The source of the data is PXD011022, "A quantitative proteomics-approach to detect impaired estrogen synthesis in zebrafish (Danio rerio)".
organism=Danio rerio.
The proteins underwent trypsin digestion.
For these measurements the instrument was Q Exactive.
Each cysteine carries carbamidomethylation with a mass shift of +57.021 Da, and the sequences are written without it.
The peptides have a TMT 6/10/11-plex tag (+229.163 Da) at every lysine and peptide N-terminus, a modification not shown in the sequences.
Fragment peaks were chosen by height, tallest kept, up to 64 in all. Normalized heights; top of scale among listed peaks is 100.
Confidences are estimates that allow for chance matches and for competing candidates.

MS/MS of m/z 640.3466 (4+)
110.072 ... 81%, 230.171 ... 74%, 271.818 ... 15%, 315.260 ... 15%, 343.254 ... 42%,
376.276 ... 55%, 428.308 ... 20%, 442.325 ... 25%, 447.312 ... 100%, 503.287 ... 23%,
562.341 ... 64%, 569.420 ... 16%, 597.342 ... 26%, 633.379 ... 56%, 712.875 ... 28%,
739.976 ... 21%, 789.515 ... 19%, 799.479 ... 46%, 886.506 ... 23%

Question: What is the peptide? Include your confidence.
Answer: IVEIDSHIGCAMSGLIADAK, very strong

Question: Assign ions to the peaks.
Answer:
ion	m/z
y1	376.28
y2	447.31
y3	562.34
y4	633.38
b1	343.25
b2	442.33
b5	799.48
b6	886.51
b9++	597.34
b11++	712.88
b7-H2O++	503.29
a1	315.26
H immonium	110.07
cleaved tag	230.17

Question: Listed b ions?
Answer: b1, b2, b5, b6, b9 and b11.

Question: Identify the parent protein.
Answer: Proteasome subunit alpha type (psma5, Q6TGV6), residues 67 to 86.